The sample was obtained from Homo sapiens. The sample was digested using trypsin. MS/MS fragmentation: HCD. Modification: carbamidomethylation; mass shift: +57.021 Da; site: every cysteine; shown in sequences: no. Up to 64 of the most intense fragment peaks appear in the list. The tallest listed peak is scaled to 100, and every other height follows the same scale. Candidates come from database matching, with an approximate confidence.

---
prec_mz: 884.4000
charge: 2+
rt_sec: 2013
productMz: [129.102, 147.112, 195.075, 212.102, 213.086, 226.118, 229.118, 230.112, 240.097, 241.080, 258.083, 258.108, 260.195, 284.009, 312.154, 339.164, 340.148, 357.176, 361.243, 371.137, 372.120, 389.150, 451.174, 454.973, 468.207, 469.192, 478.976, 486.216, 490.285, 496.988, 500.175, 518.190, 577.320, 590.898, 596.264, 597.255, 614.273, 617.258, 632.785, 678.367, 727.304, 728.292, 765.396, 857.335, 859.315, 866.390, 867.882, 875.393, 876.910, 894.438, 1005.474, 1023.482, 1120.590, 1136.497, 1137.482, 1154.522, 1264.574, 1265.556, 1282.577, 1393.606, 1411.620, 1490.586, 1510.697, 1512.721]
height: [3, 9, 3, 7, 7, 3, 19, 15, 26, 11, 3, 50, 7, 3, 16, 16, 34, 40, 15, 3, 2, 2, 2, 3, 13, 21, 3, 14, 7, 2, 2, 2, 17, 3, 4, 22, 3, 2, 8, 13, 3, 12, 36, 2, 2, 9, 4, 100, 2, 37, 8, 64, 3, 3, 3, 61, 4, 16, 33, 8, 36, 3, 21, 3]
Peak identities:
y1+ +K: 147.112
y2+ +L: 260.195
y3+ +T: 361.243
y4+ +E: 490.285
y5+ +S: 577.320
y6+ +T: 678.367
y7+ +S: 765.396
y8+ +E: 894.438
y9+ +E: 1023.482
y10+ +M: 1154.522
y11+ +Q: 1282.577
y12+ +E: 1411.620
y13+ +V: 1510.697
b2+ +QE: 258.108
b3+ +V: 357.176
b4+ +E: 486.216
b5+ +Q: 614.273
y1-H2O+: 129.102
y9-H2O+: 1005.474
y11-H2O+: 1264.574
y11-NH3+: 1265.556
y11-H2O++: 632.785
y12-H2O+: 1393.606
b2-H2O+: 240.097
b2-NH3+: 241.080
b3-H2O+: 339.164
b3-NH3+: 340.148
b4-H2O+: 468.207
b4-NH3+: 469.192
b5-H2O+: 596.264
b5-NH3+: 597.255
b6-H2O+: 727.304
b6-NH3+: 728.292
b7-NH3+: 857.335
b13-H2O+: 1490.586
a2+: 230.112
precursor-H2O++: 875.393
internal EV: 229.118
internal EQM-H2O: 371.137
internal EQM: 389.150
internal EQME: 518.190
Candidate sequences: {"QEVEQMEESTSETLK": 0.99}
Mods: none | Formula: C71H118N18O32S | Precursor mass error: -1.5 ppm | Bonds covered: 13 of 14